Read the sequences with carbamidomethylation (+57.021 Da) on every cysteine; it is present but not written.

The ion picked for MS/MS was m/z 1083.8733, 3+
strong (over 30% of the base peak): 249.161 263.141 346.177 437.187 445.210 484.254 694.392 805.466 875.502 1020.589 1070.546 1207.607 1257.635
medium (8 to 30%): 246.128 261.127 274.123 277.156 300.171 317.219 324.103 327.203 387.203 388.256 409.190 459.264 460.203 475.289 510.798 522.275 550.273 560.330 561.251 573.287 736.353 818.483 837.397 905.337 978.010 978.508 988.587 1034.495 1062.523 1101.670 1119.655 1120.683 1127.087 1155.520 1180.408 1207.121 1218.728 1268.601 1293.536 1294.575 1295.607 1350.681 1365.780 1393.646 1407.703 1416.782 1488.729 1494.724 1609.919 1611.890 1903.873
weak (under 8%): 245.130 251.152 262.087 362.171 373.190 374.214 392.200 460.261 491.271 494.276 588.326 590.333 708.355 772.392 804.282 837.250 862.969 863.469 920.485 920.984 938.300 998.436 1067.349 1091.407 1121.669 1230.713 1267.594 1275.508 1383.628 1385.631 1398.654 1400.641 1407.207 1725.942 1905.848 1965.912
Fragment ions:
int. PF 245.130
int. CL-CO 246.128
a2 249.161
int. TC 262.087
int. CL 274.123
b2 277.156
int. LW 300.171
int. YC 324.103
int. PTK 327.203
y3 387.203
int. PFF 392.200
a3 409.190
b3 437.187
int. CLW 460.203
y4 484.254
int. PFFV 491.271
y9^2 510.798
a4 522.275
b4 550.273
y10^2 560.330
int. CLWT 561.251
int. PFFVV 590.333
y6 694.392
a5 708.355
b5 736.353
y14^2 805.466
b6 837.397
y15^2 862.969
y15^2 M+1 863.469
y16^2 920.485
y16^2 M+1 920.984
y17^2 978.010
y17^2 M+1 978.508
y9 1020.589
y19^2 1070.546
y10 1119.655
y20^2 1127.087
y11 1218.728
y22^2 1257.635
b10 1295.607
y23^2 1350.681
y12 1365.780
y24^2 1407.207
y24^2 M+1 1407.703
y14 1609.919
Assignment: LYCLWTCLGQDDDPFFVVPTKPLPPDR - 0.99
PTMs: only the fixed ones; Calculated mass: 3248.5675 Da; Explained intensity: 57%; Neutral mass: 3248.598 Da; Peptide ends: one end was not made by the enzyme; Residues whose order the peaks leave open: L1-Y2, G9-Q10, P14-F15, P19-K21, P22-L23, P25-R27

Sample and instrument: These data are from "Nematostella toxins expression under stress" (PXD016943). Sample: Nematostella vectensis. Conditions of this sample: material: whole polyps (3 females pooled); strain: North Carolina population; treatment: control (20 °C, normal conditions). Enzyme used for proteolysis: trypsin. Fragmentation was carried out by HCD, with Q Exactive as the instrument.